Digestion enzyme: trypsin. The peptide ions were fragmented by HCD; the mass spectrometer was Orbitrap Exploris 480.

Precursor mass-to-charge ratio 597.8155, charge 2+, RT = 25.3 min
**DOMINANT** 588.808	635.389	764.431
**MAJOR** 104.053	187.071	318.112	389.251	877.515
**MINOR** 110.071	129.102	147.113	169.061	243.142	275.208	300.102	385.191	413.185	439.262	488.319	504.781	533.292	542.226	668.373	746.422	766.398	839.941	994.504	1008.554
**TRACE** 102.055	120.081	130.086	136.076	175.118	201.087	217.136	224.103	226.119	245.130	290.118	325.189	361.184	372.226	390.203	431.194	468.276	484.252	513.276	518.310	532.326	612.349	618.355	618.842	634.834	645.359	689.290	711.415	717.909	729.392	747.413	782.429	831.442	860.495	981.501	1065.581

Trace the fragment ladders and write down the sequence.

Precursor neutral mass is 1193.616 Da (m/z 597.8155, charge state 2+).

y series, read from the C-terminus, beginning at water plus a proton (19.018):
y1 147.113: +128.095 = K
y2 275.208: +128.095 = K
y3 389.251: +114.043 = N
y4 488.319: +99.068 = V
y5 635.389: +147.070 = F
y6 764.431: +129.042 = E
y7 877.515: +113.084 = L/I
y8 1008.554: +131.039 = M
y9 1065.581: +57.027 = G
Spacing between the final y ion and MH+: 129.04 = E

The b ladder begins at 1.007 (a proton) and is read from the N-terminus:
b? 187.071: +186.064 = a gap that fits W, or A + D, or E + G (order open)
b? 318.112: +131.041 = M
b? 431.194: +113.082 = L/I

So the match is EGMLEFVNKK, and its mass works out to 1193.611 Da. Caveat: nothing in these steps tells L from I.

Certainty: confident, 99%
Interpreted peaks: [(102.055, "a1"), (104.053, "imm. M"), (120.081, "imm. F"), (129.102, "y1-18"), (130.086, "y1-17"), (147.113, "y1"), (169.061, "b2-18"), (187.071, "b2"), (217.136, "internal ML-28"), (245.130, "internal ML"), (275.208, "y2"), (290.118, "a3"), (300.102, "b3-18"), (318.112, "b3"), (372.226, "y3-17"), (389.251, "y3"), (390.203, "internal LEF"), (413.185, "b4-18"), (431.194, "b4"), (439.262, "y7^2"), (488.319, "y4"), (504.781, "y8^2"), (533.292, "y9^2"), (542.226, "b5-18"), (588.808, "precursor-18^2"), (618.355, "y5-17"), (635.389, "y5"), (689.290, "b6-18"), (746.422, "y6-18"), (764.431, "y6"), (860.495, "y7-17"), (877.515, "y7"), (1008.554, "y8"), (1065.581, "y9")]